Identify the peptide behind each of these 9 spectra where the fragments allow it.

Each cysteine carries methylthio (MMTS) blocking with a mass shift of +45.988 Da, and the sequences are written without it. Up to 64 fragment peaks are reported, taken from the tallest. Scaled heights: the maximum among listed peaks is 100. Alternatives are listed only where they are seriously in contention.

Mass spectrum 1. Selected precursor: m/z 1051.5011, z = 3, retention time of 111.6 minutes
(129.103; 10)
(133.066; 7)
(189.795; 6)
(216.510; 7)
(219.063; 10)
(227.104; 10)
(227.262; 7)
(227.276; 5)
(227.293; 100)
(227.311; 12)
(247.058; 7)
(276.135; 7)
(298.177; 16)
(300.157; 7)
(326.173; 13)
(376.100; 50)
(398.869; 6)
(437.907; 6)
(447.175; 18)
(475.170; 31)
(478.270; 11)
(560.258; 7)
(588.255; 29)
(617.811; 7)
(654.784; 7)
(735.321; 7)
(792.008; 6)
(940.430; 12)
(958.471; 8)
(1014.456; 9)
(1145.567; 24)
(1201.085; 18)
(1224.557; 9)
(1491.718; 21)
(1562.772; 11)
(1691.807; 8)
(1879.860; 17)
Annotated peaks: y4 at 478.270, y8 at 958.471, y10 at 1224.557, y13 at 1491.718, y14 at 1562.772, y15 at 1691.807, y17 at 1879.860, y17^2+ at 940.430, y21^2+ at 1145.567, b2 at 247.058, b3 at 376.100, b4 at 475.170, b5 at 588.255, b6 at 735.321, y1-H2O at 129.103, y22-NH3^2+ at 1201.085, a2 at 219.063, a4 at 447.175, a5 at 560.258, PE internal at 227.104, FQ internal at 276.135, PSL internal at 298.177, PEV internal at 326.173
Ranked matches:
1. CPEVLFQPSLIGMEAPGIHETTYN(+0.98)SIMK (confidence 85%)

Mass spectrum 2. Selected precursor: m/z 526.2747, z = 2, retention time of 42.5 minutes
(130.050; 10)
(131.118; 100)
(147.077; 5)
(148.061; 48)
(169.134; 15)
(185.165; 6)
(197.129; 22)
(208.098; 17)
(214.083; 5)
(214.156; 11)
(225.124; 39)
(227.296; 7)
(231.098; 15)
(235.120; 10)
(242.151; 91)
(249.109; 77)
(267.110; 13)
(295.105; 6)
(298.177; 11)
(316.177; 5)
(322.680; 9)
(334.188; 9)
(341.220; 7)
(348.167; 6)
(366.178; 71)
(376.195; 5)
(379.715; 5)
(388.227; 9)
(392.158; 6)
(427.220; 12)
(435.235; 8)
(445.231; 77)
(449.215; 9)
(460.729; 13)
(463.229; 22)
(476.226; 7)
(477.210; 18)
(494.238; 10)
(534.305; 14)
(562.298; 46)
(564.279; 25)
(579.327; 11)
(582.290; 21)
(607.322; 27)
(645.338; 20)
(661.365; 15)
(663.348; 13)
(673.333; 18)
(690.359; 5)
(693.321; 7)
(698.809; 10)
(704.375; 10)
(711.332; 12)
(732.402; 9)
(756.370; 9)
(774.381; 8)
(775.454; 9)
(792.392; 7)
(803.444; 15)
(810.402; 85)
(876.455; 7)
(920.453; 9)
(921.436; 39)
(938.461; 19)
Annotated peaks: y1 at 148.061, y2 at 249.109, y4 at 445.231, y5 at 582.290, y6 at 711.332, y7 at 810.402, y8 at 938.461, b2 at 242.151, b3 at 341.220, b5 at 607.322, b6 at 704.375, b7 at 803.444, y1-H2O at 130.050, y2-H2O at 231.098, y4-H2O at 427.220, y5-H2O at 564.279, y6-H2O at 693.321, y7-H2O at 792.392, y8-H2O at 920.453, y8-NH3 at 921.436, y8-H2O^2+ at 460.729, b2-NH3 at 225.124, a2 at 214.156, a5 at 579.327, a7 at 775.454, PV-CO internal at 169.134, PV internal at 197.129, HP internal at 235.120, EH internal at 267.110, PVT internal at 298.177, HPV internal at 334.188, VEH-H2O internal at 348.167, VEH internal at 366.178, HPVT internal at 435.235, VEHP internal at 463.229, QVEH internal at 494.238
Ranked matches:
1. LQVEHPVTE (confidence 50%)
2. IQVEHPVTE (confidence 50%)
These differ only by I and L, which have the same mass.

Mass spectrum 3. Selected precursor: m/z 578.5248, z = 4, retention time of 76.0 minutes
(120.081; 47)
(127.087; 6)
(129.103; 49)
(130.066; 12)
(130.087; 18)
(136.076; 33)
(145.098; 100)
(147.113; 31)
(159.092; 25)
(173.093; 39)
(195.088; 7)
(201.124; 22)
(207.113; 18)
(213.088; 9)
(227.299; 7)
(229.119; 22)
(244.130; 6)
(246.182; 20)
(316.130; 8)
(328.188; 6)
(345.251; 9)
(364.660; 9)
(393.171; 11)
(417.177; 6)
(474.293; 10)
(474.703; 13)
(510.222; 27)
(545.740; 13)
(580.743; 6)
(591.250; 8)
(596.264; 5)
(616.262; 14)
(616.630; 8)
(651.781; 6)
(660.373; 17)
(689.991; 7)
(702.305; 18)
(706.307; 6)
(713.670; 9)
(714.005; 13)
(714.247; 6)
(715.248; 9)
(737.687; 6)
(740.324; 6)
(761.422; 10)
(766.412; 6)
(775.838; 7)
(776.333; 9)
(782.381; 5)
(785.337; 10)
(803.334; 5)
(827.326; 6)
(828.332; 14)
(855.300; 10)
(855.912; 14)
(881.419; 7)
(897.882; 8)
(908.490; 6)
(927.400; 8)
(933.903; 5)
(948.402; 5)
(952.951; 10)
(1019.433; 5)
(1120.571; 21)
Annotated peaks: y1 at 147.113, y2 at 246.182, y3 at 345.251, y4 at 474.293, y5 at 660.373, y6 at 761.422, y7 at 908.490, y9 at 1120.571, y13^2+ at 782.381, y14^2+ at 855.912, y15^3+ at 616.630, y16^2+ at 952.951, y17^3+ at 689.991, y18^3+ at 713.670, b2 at 173.093, b3 at 244.130, b11^2+ at 596.264, b13^2+ at 702.305, b14^2+ at 775.838, y1-H2O at 129.103, y1-NH3 at 130.087, a2 at 145.098, GH internal at 195.088, EV-CO internal at 201.124, DP internal at 213.088, EV internal at 229.119, WE internal at 316.130, EVV internal at 328.188, TWE internal at 417.177, PDFTWE internal at 776.333, immonium F at 120.081, immonium Y at 136.076, immonium W at 159.092, y18^3+ isotope at 714.005
Ranked matches:
1. TAAYGHFGRDDPDFTWEVVK (confidence 99%)

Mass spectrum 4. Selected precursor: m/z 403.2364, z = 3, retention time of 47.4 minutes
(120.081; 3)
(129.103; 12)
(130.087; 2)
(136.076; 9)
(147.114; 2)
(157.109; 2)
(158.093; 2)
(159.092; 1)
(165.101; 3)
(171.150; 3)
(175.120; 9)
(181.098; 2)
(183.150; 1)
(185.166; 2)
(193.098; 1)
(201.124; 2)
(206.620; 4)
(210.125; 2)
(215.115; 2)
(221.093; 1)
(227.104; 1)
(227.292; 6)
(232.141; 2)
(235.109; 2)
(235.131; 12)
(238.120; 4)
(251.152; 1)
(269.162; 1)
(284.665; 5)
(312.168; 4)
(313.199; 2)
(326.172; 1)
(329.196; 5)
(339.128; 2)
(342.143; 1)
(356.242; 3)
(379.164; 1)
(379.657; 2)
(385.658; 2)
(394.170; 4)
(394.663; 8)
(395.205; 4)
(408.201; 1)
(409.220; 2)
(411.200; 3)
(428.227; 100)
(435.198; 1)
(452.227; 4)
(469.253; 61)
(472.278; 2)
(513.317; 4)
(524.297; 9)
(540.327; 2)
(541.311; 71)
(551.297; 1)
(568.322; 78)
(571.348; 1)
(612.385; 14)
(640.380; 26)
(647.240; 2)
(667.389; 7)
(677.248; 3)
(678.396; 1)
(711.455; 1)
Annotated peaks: y1 at 175.120, y2 at 232.141, y3 at 329.196, y3^2+ at 165.101, y4^2+ at 206.620, y5 at 469.253, y5^2+ at 235.131, y6 at 568.322, y6^2+ at 284.665, y7 at 667.389, b3 at 313.199, b4 at 428.227, b5 at 541.311, b6 at 640.380, y1-H2O at 157.109, y1-NH3 at 158.093, y2-NH3 at 215.115, y3-NH3 at 312.168, y4-NH3 at 395.205, y5-NH3 at 452.227, y6-NH3 at 551.297, b4-NH3 at 411.200, a5 at 513.317, a6 at 612.385, T(-18.01)P internal at 181.098, GT(-18.01)P internal at 238.120
Ranked matches:
1. RGVDIVVGT(-18.01)PGR (confidence 90%)

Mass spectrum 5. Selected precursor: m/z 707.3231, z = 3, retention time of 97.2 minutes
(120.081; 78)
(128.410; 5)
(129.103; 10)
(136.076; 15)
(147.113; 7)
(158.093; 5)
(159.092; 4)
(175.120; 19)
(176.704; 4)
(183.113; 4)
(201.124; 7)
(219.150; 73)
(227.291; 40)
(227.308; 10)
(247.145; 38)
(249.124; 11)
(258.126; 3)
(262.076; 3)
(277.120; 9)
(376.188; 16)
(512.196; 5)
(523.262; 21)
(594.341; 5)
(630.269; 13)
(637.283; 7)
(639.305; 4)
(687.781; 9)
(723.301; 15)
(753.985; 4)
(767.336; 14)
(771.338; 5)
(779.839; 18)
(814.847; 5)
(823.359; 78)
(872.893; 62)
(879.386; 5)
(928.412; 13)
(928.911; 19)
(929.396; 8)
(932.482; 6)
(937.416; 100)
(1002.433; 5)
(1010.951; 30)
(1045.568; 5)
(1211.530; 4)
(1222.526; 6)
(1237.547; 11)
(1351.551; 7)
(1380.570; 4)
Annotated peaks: y1 at 175.120, y4 at 523.262, y6 at 767.336, y10^2+ at 630.269, y11^2+ at 687.781, y12^2+ at 723.301, y13^2+ at 779.839, y14^2+ at 823.359, y15^2+ at 872.893, y16^2+ at 937.416, y17^2+ at 1010.951, b2 at 247.145, b3 at 376.188, y1-NH3 at 158.093, y14-NH3^2+ at 814.847, y16-H2O^2+ at 928.412, y17-NH3^2+ at 1002.433, a2 at 219.150, SL-H2O internal at 183.113, SL internal at 201.124, FE-CO internal at 249.124, FE internal at 277.120, immonium F at 120.081, immonium Y at 136.076, y16-H2O^2+ isotope at 928.911
Ranked matches:
1. VFEVSLADLQNDEDNAYR with a sodium ion in place of a proton (+21.982 Da); the site is not settled (confidence 90%)

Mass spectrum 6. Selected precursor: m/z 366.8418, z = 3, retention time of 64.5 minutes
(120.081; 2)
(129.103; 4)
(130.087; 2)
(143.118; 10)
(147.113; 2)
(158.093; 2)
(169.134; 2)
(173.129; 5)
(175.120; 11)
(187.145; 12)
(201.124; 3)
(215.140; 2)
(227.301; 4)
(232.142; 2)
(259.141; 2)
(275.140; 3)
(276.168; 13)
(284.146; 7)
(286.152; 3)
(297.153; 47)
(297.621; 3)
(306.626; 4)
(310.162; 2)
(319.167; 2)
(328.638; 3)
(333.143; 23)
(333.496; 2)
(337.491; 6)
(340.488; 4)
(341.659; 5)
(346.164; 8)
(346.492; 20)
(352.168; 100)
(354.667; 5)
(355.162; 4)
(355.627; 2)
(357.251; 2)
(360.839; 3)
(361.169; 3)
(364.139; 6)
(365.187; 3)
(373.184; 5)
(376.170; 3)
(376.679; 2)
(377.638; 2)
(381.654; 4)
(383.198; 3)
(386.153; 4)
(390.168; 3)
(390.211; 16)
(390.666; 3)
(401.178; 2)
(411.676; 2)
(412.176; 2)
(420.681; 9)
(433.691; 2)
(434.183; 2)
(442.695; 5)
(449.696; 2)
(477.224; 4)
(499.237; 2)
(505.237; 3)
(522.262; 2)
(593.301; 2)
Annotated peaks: y1 at 175.120, y2 at 276.168, y3 at 390.211, y5^2+ at 328.638, y6^2+ at 386.153, y7^2+ at 442.695, y8^2+ at 499.237, b2 at 215.140, y1-NH3 at 158.093, y2-NH3 at 259.141, y3-NH3 at 373.184, y6-NH3^2+ at 377.638, y7-H2O^2+ at 433.691, y7-NH3^2+ at 434.183, a2 at 187.145, parent-H2O^3+ at 360.839, parent-NH3^3+ at 361.169
Ranked matches:
1. TLLDIDNTR with a calcium ion in place of two protons (+37.947 Da); the site is not settled (confidence 90%)

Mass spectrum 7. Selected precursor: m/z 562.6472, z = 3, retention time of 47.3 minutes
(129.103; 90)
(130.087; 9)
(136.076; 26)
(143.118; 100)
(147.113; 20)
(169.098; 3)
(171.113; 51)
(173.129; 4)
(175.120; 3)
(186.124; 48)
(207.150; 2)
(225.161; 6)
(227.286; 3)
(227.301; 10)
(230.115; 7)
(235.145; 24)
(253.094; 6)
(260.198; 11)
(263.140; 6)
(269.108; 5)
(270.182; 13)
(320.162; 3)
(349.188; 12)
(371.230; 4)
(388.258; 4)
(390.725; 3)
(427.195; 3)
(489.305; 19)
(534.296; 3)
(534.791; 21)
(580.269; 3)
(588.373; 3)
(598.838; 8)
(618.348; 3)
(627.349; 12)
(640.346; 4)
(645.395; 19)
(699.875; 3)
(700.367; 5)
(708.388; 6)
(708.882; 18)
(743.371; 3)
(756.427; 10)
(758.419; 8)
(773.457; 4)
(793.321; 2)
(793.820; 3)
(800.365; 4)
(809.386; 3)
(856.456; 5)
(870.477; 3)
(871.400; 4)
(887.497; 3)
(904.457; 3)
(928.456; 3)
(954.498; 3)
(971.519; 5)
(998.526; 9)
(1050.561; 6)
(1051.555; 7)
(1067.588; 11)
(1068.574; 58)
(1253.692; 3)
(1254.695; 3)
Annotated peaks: no assignments
Ranked matches: no confident match

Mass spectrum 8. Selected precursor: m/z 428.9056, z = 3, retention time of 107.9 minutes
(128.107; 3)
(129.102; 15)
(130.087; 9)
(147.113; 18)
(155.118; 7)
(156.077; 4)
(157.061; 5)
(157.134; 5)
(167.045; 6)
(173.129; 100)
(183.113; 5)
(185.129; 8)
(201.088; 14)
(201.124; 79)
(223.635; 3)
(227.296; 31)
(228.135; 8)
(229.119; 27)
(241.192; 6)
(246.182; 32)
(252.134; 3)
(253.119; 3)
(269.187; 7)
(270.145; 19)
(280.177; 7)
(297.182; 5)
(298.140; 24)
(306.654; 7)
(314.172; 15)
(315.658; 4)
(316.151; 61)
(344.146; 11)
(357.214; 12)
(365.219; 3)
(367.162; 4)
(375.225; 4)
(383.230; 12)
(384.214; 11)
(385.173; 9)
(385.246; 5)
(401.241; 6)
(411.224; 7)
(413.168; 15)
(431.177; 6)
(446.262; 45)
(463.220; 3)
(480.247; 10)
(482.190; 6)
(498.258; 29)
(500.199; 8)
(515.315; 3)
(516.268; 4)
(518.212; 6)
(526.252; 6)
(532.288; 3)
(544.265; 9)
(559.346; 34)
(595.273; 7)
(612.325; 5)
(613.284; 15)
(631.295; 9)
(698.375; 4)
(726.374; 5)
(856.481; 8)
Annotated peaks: y1 at 147.113, y2 at 246.182, y3 at 375.225, y4 at 446.262, y4^2+ at 223.635, y5 at 559.346, y5^2+ at 280.177, y8 at 856.481, b2 at 201.124, b3 at 316.151, b5 at 544.265, b6 at 613.284, b7 at 726.374, y1-H2O at 129.102, y1-NH3 at 130.087, y3-H2O at 357.214, b2-H2O at 183.113, b3-H2O at 298.140, b4-H2O at 411.224, b5-H2O at 526.252, b6-H2O at 595.273, a2 at 173.129, a5 at 516.268, a7 at 698.375, IA-CO internal at 157.134, IA internal at 185.129, AE internal at 201.088, LD internal at 229.119, IAE internal at 314.172, DLD internal at 344.146, DLDS(-18.01) internal at 413.168
Ranked matches:
1. SLDLDS(-18.01)IIAEVK (confidence 65%)
2. SLDLD(-18.01)SIIAEVK (confidence 15%)
The peaks do not settle the modification site.

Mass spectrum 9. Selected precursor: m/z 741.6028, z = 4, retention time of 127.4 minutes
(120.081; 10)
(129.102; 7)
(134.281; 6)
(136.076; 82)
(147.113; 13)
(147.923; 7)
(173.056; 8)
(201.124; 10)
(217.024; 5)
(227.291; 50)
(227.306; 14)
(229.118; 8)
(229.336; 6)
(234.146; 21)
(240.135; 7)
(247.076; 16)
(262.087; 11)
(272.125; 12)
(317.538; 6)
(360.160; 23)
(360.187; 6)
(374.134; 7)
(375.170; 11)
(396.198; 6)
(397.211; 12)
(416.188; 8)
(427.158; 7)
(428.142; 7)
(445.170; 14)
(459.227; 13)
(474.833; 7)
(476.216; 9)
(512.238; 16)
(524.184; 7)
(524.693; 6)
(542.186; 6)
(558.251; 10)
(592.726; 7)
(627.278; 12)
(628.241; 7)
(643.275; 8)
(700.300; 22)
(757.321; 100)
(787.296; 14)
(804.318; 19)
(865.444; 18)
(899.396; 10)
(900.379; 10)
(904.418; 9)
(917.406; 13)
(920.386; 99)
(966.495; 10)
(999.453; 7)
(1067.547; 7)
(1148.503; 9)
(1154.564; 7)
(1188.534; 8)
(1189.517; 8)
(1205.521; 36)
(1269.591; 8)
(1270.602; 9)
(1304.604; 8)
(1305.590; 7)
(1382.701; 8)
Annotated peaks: y1 at 147.113, y2 at 234.146, y9 at 865.444, y10 at 966.495, y11 at 1067.547, y12 at 1154.564, y13 at 1269.591, y14 at 1382.701, b2 at 262.087, b3 at 375.170, b4 at 476.216, y1-H2O at 129.102, y8-NH3^2+ at 396.198, immonium F at 120.081, y13 isotope at 1270.602
Ranked matches:
1. NM(+15.99)ITGTSQADCAVLIIDSTTGGFEAGISK picked at isotope +1 (confidence 90%)

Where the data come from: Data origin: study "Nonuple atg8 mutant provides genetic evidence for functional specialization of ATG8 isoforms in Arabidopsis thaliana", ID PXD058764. Taxonomy: Arabidopsis thaliana. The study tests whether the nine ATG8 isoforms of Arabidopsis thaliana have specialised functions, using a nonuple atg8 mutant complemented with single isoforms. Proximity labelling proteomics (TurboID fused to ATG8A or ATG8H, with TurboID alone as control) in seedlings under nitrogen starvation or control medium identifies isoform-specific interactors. Experimental condition: strain: Col-0; material: seedlings, 7-day-old; extract: streptavidin pull-down of biotinylated proteins, on-bead trypsin digest. enzyme=trypsin. Spectra were acquired by HCD fragmentation; the instrument was Orbitrap Exploris 480.